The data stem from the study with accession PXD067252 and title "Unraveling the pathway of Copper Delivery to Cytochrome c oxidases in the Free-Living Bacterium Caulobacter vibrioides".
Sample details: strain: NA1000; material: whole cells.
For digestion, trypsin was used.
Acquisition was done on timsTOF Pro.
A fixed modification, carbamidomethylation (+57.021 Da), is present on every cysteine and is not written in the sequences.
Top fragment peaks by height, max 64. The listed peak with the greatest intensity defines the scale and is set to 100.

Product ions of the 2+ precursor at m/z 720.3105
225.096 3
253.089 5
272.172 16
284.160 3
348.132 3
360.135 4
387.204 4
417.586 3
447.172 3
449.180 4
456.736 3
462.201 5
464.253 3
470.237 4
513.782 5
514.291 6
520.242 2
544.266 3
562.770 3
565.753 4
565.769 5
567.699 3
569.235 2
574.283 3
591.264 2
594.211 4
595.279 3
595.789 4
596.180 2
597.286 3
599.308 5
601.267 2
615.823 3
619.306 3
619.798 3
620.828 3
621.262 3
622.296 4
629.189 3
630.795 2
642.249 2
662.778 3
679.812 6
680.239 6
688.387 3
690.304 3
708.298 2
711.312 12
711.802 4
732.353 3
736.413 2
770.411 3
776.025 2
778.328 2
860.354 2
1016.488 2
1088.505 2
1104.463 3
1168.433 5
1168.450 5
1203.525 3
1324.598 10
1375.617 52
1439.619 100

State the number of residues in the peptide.
Peptide length = 13 residues.

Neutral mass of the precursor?
Multiplying (m/z − 1.00728) by 2 gives a neutral mass of 1438.606 Da.

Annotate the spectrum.
y2+ +PR 272.172 | y3+ +D 387.204 | y5+ +GM[Oxidation] 591.264 | y10++ 565.753 | y12+ +HG 1324.598 | b2+ +DH 253.089 | b4+ +GH 447.172 | b5+ +M[Oxidation] 594.211 | b7+ +LA 778.328 | b11+ 1168.450 | y4-CH4SO+ 470.237 | a2+ 225.096 | p-H2O++ 711.312 | p-NH3++ 711.802 | p+ 1439.619

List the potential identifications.
DHGHM[Oxidation]LAAGM[Oxidation]DPR
Chance of being right: 0.99

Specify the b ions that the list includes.
b2, b4, b5, b7 and b11.